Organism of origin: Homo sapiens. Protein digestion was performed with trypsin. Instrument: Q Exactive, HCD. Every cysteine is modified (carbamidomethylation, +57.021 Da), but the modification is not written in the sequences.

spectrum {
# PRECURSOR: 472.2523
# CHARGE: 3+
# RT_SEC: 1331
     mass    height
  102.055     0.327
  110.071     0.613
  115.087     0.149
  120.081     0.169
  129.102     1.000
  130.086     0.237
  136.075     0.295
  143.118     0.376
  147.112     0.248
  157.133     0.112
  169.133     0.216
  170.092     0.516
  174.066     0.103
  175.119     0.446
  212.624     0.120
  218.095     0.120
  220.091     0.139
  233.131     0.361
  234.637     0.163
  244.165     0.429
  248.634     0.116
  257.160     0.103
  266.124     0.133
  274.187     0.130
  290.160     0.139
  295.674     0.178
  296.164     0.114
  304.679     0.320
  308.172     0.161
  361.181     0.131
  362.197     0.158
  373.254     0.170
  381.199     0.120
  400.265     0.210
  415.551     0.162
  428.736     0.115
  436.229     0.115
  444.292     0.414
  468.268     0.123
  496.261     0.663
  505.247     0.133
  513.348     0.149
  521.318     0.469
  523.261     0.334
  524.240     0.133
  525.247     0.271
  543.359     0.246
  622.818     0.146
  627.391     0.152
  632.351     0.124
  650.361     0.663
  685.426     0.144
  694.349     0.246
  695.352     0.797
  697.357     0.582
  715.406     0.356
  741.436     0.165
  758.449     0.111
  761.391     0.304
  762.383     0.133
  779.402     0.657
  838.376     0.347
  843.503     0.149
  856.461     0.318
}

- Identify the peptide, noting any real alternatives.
  GLHQSIEEFRAK (99%)

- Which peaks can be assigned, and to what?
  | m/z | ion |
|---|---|
| 102.06 | immonium E |
| 110.07 | immonium H |
| 120.08 | immonium F |
| 129.10 | y1-H2O |
| 130.09 | y1-NH3 |
| 143.12 | a2 |
| 147.11 | y1 |
| 290.16 | b3-H2O |
| 308.17 | b3 |
| 381.20 | y6-H2O 2+ |
| 415.55 | y10 3+ |
| 436.23 | b4 |
| 505.25 | b5-H2O |
| 521.32 | y4 |
| 523.26 | b5 |
| 622.82 | y10 2+ |
| 632.35 | y5-H2O |
| 650.36 | y5 |
| 761.39 | y6-H2O |
| 762.38 | y6-NH3 |
| 779.40 | y6 |
Probably mixed in: M(ox)IEAVDNNLRPK (3+, m/z 472.58): y2 244.17, y3 400.27, y4 513.35, y5 627.39, y6 741.44, y7 856.46